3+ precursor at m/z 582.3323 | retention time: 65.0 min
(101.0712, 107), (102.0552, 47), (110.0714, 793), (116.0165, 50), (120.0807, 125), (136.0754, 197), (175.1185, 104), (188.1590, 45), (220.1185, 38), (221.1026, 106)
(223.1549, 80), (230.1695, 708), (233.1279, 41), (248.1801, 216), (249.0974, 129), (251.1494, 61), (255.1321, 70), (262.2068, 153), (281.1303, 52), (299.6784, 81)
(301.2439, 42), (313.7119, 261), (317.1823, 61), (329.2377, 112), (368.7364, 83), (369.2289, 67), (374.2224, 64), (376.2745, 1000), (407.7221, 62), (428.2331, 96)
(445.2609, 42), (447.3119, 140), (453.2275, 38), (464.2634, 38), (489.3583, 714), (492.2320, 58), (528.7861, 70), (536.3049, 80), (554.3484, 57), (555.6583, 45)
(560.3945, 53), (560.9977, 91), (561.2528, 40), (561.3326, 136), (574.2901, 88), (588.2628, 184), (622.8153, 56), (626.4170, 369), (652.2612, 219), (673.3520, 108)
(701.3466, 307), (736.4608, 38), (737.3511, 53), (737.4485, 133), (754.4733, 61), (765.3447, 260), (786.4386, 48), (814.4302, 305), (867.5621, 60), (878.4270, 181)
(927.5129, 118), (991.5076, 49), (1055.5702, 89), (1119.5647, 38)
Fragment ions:
376.2745 → y1
489.3583 → y2
626.4170 → y3
313.7119 → y3^2+
754.4733 → y4
867.5621 → y5
492.2320 → b2
652.2612 → b3
765.3447 → b4
878.4270 → b5
991.5076 → b6
1119.5647 → b7
736.4608 → y4-H2O
737.4485 → y4-NH3
369.2289 → y4-NH3^2+
428.2331 → b2-CH4SO
588.2628 → b3-CH4SO
701.3466 → b4-CH4SO
814.4302 → b5-CH4SO
927.5129 → b6-CH4SO
1055.5702 → b7-CH4SO
737.3511 → a4
560.9977 → prec-CH4SO^3+
223.1549 → HL-CO internal
251.1494 → HL internal
101.0712 → imm Q
110.0714 → imm H
230.1695 → tag ion
561.3326 → prec-CH4SO^3+ M+1
Top hit: [TMT6plex]-M[Oxidation]DC[Carbamidomethyl]LLLQHLK[TMT6plex] - 99%
Mods: a TMT 6/10/11-plex tag on the N-terminus, oxidation on M1, carbamidomethylation on C3 and a TMT 6/10/11-plex tag on K10
Theoretical neutral mass: 1743.9781 Da
Error: -1.8 ppm
Backbone bonds with an ion: 8 of 9
Residues the ladder does not order: M1-D2

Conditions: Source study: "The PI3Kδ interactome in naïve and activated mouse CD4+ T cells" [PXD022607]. Sample origin: Mus musculus. The sample: material: CD4+ T cell blasts; extract: streptavidin affinity purification; mixed: p110δ-AviTag vs control pull-down, unstimulated vs TCR-stimulated. The digesting enzyme was trypsin. Acquisition: HCD on Q Exactive Plus.